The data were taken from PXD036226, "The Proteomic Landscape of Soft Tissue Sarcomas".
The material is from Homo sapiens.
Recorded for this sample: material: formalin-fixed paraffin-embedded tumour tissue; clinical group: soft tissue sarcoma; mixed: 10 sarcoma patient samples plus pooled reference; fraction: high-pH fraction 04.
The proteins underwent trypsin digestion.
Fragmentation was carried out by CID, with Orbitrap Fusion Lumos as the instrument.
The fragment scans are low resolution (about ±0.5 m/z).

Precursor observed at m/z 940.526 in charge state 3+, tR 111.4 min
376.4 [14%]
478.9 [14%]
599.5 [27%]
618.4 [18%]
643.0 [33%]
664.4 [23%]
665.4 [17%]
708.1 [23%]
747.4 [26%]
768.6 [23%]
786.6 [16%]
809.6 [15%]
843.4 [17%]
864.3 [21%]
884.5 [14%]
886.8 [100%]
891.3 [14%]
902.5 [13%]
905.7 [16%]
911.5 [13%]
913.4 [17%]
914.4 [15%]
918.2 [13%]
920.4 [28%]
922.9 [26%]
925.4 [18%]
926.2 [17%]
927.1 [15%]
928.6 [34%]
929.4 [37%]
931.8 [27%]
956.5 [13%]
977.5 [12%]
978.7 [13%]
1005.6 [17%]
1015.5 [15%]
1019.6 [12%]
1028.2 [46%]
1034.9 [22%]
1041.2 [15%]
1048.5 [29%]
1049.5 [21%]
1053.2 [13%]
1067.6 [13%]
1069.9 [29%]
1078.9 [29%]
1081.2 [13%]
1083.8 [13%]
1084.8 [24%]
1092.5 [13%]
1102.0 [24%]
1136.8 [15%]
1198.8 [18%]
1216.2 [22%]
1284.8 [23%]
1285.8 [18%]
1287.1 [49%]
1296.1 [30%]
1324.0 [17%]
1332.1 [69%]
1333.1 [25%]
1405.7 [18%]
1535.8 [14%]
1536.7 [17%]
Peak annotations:
ion	m/z
y5	618.4
y6	747.4
y9	1048.5
y13	1535.8
b5	786.6
b7	956.5
b8	1084.8
b10	1284.8
b10(2+)	643.0
b14(2+)	886.8
b18(2+)	1102.0
b8-NH3	1067.6
b17-H2O(2+)	1028.2
a7	928.6
y13(2+) or b5-H2O	768.6
b6 or y7-NH3	843.4
y9 M+1	1049.5
b10 M+1	1285.8
Hits:
  [+229.1629]-QLTTLGIQLSPYNLSTLEDLNTR - 0.90
Elemental formula: C121[13C]4H208N31[15N]O41 | Backbone bonds with an ion: 7 of 22 | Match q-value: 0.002 | Source protein: Dystrophin (DMD, P11532) | Residues: 3001-3023 | Taxon: Homo sapiens | Measured neutral mass: 2818.556 Da | Residues the ladder does not order: Q1-L5, G6-I7, L9-S10, P11-L14, S15-L17, D19-R23